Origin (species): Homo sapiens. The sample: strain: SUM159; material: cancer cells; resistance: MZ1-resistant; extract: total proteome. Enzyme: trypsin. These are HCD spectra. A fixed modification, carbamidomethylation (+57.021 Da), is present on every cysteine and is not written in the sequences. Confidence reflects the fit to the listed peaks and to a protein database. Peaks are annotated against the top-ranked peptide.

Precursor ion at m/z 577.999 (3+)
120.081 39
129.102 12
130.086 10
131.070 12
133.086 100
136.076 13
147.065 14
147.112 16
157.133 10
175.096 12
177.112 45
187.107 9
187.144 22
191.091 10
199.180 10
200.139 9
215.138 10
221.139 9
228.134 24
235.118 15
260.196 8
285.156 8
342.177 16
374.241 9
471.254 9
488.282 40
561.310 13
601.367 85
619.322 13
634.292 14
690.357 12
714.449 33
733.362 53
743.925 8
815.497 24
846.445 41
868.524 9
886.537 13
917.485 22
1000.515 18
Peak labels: 129.102 [y1-H2O+], 130.086 [y1-NH3+], 147.112 [y1+], 187.144 [internal TL-CO], 200.139 [a2+], 215.138 [internal TL], 228.134 [b2+], 235.118 [internal PH], 260.196 [y2+], 285.156 [b3+], 342.177 [internal LNN], 374.241 [y3+], 471.254 [y4-NH3+], 488.282 [y4+], 601.367 [y5+], 634.292 [b6+], 714.449 [y6+], 733.362 [b7+], 743.925 [y14-H2O++], 815.497 [y7+], 846.445 [b8+], 868.524 [y8-H2O+], 886.537 [y8+], 917.485 [b9+], 1000.515 [b10-H2O+]
What it could be:
  [+43.0058]-AIGPHDVLATLLNNLK, more likely than not
Precursor neutral mass: 1730.975 Da